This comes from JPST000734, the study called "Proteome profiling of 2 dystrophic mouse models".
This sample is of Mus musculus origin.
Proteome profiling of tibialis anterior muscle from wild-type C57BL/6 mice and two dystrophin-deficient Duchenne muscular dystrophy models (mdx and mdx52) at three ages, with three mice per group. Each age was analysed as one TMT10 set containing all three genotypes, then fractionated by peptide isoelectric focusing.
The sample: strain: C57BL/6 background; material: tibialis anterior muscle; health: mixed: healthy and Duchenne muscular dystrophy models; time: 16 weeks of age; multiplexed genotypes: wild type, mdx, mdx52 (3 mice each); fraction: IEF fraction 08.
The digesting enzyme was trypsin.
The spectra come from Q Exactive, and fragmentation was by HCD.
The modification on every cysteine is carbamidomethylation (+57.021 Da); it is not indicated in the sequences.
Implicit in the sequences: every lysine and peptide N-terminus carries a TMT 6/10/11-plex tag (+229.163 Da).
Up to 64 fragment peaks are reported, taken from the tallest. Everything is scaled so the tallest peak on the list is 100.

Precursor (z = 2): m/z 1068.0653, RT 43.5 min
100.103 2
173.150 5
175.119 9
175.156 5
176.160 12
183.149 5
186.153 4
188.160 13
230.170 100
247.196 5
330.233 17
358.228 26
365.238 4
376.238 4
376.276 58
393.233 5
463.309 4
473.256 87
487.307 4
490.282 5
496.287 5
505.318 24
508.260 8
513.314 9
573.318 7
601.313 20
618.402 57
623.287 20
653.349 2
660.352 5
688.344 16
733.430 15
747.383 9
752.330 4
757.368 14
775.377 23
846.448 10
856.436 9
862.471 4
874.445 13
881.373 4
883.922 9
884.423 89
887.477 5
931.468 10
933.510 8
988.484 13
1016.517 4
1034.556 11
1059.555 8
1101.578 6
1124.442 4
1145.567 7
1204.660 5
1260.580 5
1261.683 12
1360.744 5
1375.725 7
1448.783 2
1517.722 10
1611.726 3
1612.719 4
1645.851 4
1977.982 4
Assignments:
y1+ +K 376.28
y2+ +E 505.32
y3+ +I 618.40
y4+ +D 733.43
y5+ +E 862.47
y6+ +A 933.51
y7+ +T 1034.56
y9+ +GL 1204.66
y10+ +G 1261.68
y11+ +V 1360.74
b1+ +Q 358.23
b2+ +D 473.26
b3+ +Q 601.31
b4+ +S 688.34
b5+ +S 775.38
b6+ +V 874.45
b7+ +G 931.47
b8+ +G 988.48
b9+ +L 1101.58
b13+ 1517.72
y2-H2O+ 487.31
y14-NH3+ 1645.85
b5-H2O+ 757.37
b6-H2O+ 856.44
a1+ 330.23
a3+ 573.32
a4+ 660.35
a5+ 747.38
a6+ 846.45
p-NH3++ 1059.56
whole tag 230.17
Candidate: QDQSSVGGLTAEDIEK
Chance of being right: 99%
Calculated monoisotopic mass: 2134.1159 Da
Intensity explained: 69%
Cleavages seen: 15 of 15
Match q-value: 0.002
Source protein: Atypical kinase COQ8A, mitochondrial (Coq8a, Q60936)
Residues: 162-177
Measured neutral mass: 2134.116 Da
Termini: one end was not made by the enzyme
Residues the ladder does not order: none